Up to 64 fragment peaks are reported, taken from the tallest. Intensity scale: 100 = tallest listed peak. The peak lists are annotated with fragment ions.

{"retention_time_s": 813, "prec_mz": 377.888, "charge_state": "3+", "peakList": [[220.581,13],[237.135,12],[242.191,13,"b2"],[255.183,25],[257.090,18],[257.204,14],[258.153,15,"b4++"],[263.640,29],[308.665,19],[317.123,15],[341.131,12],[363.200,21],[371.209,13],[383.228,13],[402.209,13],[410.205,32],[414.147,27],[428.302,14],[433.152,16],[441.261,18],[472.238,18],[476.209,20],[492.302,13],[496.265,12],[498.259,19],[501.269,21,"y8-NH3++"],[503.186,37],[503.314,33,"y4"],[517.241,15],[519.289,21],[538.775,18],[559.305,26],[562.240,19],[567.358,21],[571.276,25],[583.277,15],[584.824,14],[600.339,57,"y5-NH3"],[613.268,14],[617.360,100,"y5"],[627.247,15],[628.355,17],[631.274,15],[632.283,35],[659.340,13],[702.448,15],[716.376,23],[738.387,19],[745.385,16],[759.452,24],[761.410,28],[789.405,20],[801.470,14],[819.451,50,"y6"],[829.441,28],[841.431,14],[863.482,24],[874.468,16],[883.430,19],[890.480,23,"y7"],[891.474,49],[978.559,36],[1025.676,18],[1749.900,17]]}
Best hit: LKAW(ox)NDIKK, probability 90%
Elemental formula: C52H86N14O14; Theoretical neutral mass: 1130.6448 Da; Cleavages seen: 4 of 8; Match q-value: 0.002; Source protein: Large ribosomal subunit protein uL4 (RPL4, P36578); Species: Homo sapiens; Stretches of unproven order: L1-K2, D6-K9

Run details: Derived from Homo sapiens. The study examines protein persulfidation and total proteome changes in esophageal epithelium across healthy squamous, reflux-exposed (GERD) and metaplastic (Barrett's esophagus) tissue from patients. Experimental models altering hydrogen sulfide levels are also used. Biopsies lysed in HEN buffer with NBF-Cl; persulfidated proteins enriched (dimedone-based switch) or total proteome after methanol/chloroform precipitation; trypsin digestion, HLB desalting; nanoLC C18 gradient, timsTOF Pro 2 PASEF DDA; PEAKS Online. Peptides were generated by digestion with trypsin. Instrument = timsTOF Pro 2.